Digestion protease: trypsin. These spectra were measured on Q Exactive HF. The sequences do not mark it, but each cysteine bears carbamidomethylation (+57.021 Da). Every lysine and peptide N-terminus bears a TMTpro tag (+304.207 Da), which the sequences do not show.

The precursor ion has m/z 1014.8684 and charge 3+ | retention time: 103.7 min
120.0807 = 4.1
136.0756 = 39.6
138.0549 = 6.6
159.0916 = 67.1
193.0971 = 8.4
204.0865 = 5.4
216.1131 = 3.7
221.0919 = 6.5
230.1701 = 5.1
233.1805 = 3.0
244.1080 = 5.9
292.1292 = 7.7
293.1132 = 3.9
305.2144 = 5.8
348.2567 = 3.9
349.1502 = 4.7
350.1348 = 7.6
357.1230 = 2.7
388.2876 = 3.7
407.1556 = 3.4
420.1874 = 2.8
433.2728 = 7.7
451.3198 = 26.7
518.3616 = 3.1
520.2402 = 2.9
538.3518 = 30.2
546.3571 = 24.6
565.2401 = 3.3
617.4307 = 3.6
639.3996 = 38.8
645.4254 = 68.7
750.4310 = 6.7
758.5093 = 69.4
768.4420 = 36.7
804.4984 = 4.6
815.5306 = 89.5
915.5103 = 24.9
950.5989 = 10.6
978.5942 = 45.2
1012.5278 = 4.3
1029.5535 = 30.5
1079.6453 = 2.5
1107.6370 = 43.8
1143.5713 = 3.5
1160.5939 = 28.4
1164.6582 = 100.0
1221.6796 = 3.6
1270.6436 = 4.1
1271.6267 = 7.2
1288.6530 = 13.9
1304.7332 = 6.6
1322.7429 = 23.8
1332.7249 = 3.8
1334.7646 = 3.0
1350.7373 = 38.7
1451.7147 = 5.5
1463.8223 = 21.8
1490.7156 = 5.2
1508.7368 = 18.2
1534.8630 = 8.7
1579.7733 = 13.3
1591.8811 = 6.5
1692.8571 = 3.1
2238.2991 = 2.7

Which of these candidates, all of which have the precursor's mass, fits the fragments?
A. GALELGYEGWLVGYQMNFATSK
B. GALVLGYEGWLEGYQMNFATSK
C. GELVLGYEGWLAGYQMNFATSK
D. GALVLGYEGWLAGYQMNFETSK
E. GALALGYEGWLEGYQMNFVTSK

D, peptide GALVLGYEGWLAGYQMNFETSK.

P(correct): 99%
Labelled peaks: y1 451.3198; y2 538.3518; y3 639.3996; y4 768.4420; y5 915.5103; y6 1029.5535; y7 1160.5939; y8 1288.6530; y9 1451.7147; y10 1508.7368; y11 1579.7733; y12 1692.8571; b2 433.2728; b3 546.3571; b4 645.4254; b5 758.5093; b6 815.5306; b7 978.5942; b8 1107.6370; b9 1164.6582; b10 1350.7373; b11 1463.8223; b12 1534.8630; b13 1591.8811; y4-H2O 750.4310; y6-NH3 1012.5278; y7-NH3 1143.5713; y8-H2O 1270.6436; y8-NH3 1271.6267; y10-H2O 1490.7156; b10-H2O 1332.7249; a3 518.3616; a4 617.4307; a7 950.5989; a8 1079.6453; a10 1322.7429; internal GY-CO 193.0971; internal GW-CO 216.1131; internal GY 221.0919; internal GW 244.1080; internal YQ 292.1292; internal YE 293.1132; internal GYQ 349.1502; internal GYE 350.1348; internal GYEG 407.1556; internal AGYQ 420.1874; imm. F 120.0807; imm. Y 136.0756; imm. W 159.0916; intact tag 305.2144